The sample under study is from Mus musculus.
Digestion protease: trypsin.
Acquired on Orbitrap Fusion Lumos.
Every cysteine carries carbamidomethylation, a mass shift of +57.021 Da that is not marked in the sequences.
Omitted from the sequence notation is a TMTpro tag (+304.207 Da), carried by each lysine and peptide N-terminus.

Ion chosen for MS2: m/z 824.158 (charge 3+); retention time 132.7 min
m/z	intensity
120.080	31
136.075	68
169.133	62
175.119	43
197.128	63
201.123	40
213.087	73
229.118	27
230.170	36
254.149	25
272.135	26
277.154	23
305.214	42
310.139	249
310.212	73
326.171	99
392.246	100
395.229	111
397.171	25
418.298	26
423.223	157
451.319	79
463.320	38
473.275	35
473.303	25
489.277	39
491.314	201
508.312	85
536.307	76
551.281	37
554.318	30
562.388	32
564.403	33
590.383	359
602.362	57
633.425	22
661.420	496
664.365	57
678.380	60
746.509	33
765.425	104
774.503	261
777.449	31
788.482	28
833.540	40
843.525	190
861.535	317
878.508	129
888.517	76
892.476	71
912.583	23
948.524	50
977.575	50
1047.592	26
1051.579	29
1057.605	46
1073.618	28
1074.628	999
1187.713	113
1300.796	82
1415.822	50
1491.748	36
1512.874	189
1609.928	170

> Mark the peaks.
  175.119 y1
  489.277 y4
  602.362 y5
  765.425 y6
  878.508 y7
  977.575 y8
  1074.628 y9
  1187.713 y10
  1300.796 y11
  1415.822 y12
  1512.874 y13
  1609.928 y14
  392.246 b1
  491.314 b2
  590.383 b3
  661.420 b4
  774.503 b5
  861.535 b6
  272.135 y2-NH3
  1057.605 y9-NH3
  473.303 b2-H2O
  843.525 b6-H2O
  463.320 a2
  562.388 a3
  633.425 a4
  746.509 a5
  833.540 a6
  169.133 PV-CO internal
  197.128 PV internal
  201.123 LS internal
  213.087 PD internal
  229.118 DL internal
  277.154 LY internal
  310.139 PPD internal
  310.212 LPV internal
  326.171 PDL internal
  395.229 LSPP internal
  397.171 SPPD internal
  423.223 PPDL internal
  473.275 PVLY internal
  536.307 PPDLL internal
  136.075 imm. Y
  305.214 cleaved tag

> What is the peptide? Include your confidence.
SVVALSPPDLLPVLYLSLNR - 99%

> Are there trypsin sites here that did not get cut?
Count: 0.